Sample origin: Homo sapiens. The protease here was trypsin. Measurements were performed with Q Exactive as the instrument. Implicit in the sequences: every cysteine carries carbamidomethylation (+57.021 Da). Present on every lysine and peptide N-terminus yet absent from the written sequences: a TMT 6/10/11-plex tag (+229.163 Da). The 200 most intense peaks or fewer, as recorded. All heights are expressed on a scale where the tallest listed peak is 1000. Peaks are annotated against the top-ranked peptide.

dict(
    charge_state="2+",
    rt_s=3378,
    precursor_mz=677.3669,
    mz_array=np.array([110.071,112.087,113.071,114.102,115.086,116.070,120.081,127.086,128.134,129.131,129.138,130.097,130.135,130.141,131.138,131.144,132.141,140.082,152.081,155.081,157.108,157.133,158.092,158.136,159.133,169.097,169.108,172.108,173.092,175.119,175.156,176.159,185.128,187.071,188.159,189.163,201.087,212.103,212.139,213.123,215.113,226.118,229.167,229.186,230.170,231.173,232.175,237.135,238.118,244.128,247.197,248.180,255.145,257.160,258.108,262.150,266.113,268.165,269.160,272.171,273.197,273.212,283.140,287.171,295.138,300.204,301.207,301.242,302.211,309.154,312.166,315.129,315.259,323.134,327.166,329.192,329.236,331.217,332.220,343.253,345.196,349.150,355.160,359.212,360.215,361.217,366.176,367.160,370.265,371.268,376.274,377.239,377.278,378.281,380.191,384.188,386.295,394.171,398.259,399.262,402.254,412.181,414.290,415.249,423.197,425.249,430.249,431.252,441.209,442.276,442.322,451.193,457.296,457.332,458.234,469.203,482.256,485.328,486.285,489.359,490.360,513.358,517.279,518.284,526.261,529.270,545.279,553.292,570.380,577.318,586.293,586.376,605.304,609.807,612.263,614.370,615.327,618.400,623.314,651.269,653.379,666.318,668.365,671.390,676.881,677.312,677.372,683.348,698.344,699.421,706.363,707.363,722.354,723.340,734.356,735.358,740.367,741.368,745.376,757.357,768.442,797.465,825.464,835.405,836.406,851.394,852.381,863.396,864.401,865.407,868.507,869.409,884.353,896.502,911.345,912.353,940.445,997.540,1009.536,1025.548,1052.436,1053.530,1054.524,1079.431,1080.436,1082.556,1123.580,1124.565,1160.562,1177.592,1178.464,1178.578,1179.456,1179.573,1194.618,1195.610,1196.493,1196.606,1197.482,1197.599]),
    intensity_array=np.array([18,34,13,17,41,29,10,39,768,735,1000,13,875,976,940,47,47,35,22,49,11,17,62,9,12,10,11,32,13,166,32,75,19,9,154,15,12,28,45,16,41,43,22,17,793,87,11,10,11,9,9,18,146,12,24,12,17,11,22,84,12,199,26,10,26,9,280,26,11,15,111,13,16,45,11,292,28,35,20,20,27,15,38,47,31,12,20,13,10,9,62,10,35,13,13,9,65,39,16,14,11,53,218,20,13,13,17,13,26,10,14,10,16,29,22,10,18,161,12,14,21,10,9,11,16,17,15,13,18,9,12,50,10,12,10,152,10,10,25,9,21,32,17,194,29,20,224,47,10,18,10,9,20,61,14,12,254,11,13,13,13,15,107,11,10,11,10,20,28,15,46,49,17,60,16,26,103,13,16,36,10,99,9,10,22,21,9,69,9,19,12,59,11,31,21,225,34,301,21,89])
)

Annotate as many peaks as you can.
y(1) +R 175.119, y(2) +P 272.171, y(3) +G 329.192, y(4) +E 458.234, y(5) +A 529.270, y(6) +G 586.293, y(7) +P 683.348, y(8) +G 740.367, y(9) +E 869.409, y(10) +A 940.445, y(11) +L 1053.530, b(1) +A 301.207, b(2) +L 414.290, b(3) +A 485.328, b(4) +E 614.370, b(5) +G 671.390, b(6) +P 768.442, b(7) +G 825.464, b(8) +A 896.502, b(9) +E 1025.548, b(10) +G 1082.556, y(1)-H2O 157.108, y(1)-NH3 158.092, y(2)-NH3 255.145, y(3)-NH3 312.166, y(4)-NH3 441.209, y(7)-NH3 666.318, y(8)-H2O 722.354, y(8)-NH3 723.340, y(9)-H2O 851.394, y(9)-NH3 852.381, b(5)-H2O 653.379, a(1) 273.212, a(2) 386.295, a(3) 457.332, a(4) 586.376, a(7) 797.465, a(8) 868.507, parent-H2O 2+ 668.365, parent 2+ 677.372, internal-GP-CO 127.086, internal-GP 155.081, internal-LA-CO 157.133, internal-AE-CO 173.092, internal-LA 185.128, internal-EG 187.071, internal-AE 201.087, internal-GPG 212.103, internal-PGA 226.118, internal-AEG 258.108, internal-GPGA 283.140, internal-GAEG 315.129, internal-AEGP 355.160, internal-PGAEG 412.181, imm. R-NH3 112.087, tag ion 230.170, reporter ion 128.134, reporter ion 129.131, reporter ion 129.138, reporter ion 130.135, reporter ion 130.141, reporter ion 131.138, reporter ion 131.144, reporter ion 13C 132.141, tag ion 13C 231.173, tag ion 13C2 232.175, b(1) 13C 302.211, y(8) 13C 741.368

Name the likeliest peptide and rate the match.
ALAEGPGAEGPR
Confidence: secure, 99%